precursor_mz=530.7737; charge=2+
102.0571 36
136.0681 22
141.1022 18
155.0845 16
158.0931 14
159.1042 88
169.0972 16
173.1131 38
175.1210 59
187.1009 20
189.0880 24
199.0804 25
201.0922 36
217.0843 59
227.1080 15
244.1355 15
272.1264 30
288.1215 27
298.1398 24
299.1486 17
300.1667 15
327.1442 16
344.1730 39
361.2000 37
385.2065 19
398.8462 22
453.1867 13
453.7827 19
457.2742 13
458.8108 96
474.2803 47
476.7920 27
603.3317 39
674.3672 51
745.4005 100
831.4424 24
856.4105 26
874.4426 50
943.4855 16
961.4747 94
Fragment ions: 745.4005: y(6), 961.4747: y(8), 175.1210: y(1), 217.0843: int(SE), 674.3672: y(5), 874.4426: y(7), 474.2803: y(3), 344.1730: y(2)-NH3, 603.3317: y(4), 361.2000: y(2), 272.1264: int(EAA), 288.1215: int(SEA), 189.0880: int(SE-CO), 298.1398: b(3)-H2O, 385.2065: int(AAEL), 169.0972: b(2)-H2O, 158.0931: y(1)-NH3
ID: VSEAAELWR, probability 0.99
Precursor error: -1.9 ppm | Backbone bonds with an ion: 8 of 8 | Protein match: Hydrolase (Cgl0782, Q8NS97) | Species: Corynebacterium glutamicum

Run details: The sample is from Corynebacterium glutamicum ATCC 13032. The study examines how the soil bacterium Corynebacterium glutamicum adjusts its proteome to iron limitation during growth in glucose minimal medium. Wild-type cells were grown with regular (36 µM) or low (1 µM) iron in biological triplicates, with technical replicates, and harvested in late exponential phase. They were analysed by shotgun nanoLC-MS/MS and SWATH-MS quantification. Cells disrupted by bead beating; soluble proteins digested in solution with trypsin; ultrafiltered through a 10 kDa filter; nanoLC-MS/MS shotgun (DDA) and SWATH-MS on a TripleTOF 6600. Conditions of this sample: strain: ATCC 13032; genotype: wild type; material: cells; medium: glucose minimal medium; time: late exponential phase; treatment: regular iron; dose: 36 µM iron. The proteins had been digested by trypsin. Instrument | TripleTOF 6600.